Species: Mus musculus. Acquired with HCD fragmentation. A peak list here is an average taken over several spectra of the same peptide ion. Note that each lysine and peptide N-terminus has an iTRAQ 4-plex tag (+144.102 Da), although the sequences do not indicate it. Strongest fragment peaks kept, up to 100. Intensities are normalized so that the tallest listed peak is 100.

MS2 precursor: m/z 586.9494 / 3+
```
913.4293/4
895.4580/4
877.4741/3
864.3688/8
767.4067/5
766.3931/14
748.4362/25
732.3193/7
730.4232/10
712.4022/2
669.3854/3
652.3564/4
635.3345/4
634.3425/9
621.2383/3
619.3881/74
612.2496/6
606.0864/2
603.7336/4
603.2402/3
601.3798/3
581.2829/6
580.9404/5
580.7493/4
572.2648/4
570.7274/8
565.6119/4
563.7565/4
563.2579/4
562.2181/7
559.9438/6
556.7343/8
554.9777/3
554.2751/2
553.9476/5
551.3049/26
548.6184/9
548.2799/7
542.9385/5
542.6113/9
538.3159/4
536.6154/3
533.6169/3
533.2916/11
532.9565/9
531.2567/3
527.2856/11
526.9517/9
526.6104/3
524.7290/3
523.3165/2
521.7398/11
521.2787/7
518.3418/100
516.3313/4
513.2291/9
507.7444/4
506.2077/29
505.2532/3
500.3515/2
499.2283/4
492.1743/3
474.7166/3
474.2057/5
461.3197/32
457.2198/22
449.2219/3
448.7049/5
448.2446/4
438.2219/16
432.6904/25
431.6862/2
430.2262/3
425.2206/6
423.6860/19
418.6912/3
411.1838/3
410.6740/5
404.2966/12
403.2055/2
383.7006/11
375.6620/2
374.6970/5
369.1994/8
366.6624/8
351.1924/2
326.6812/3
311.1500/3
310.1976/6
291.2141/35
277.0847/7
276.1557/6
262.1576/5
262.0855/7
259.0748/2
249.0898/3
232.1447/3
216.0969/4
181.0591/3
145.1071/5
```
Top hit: SHS(+79.97)ITNM(+15.99)ETGGLK
Estimated confidence: very strong, 98%
Formula: C64[13C]6H120N19[15N]2O27PS
Protein: Erbin (Erbin, Q80TH2)
Location: 867-879
Residues whose order the peaks leave open: S3-T5
Labelled peaks: 145.11 = intact tag, 216.10 = int(TN), 232.14 = b1, 249.09 = int(M(+15.99)E-CO), 259.07 = int(M(+15.99)E-H2O), 262.09 = int(NM(+15.99)), 276.16 = b4-H3PO4++, 277.08 = int(M(+15.99)E), 291.21 = y1, 310.20 = y5++, 326.68 = b5-H3PO4++, 351.19 = b2-H2O, 366.66 = b5-H2O++, 369.20 = b2, 375.66 = b5++, 383.70 = b6-H3PO4++, 404.30 = y2, 423.69 = b6-H2O++, 432.69 = b6++, 438.22 = b3-H3PO4, 448.24 = y7++, 457.22 = b7-H3PO4++, 461.32 = y3, 492.17 = int(TNM(+15.99)E), 505.25 = y8++, 506.21 = b7++, 518.34 = y4, 521.74 = b8-H3PO4++, 551.30 = b4-H3PO4, 562.22 = b8-NH3++, 565.61 = p-CH4SO+++, 570.73 = b8++, 572.26 = b9-H3PO4++, 580.94 = p-H2O+++, 581.28 = p-NH3+++, 601.38 = y5-H2O, 612.25 = b9-H2O++, 619.39 = y5, 652.36 = b5-H3PO4, 730.42 = y6-H2O, 732.32 = b5-H2O, 748.44 = y6, 766.39 = b6-H3PO4, 767.41 = b6-H3PO4 M+1, 864.37 = b6, 895.46 = y7, 913.43 = b7-H3PO4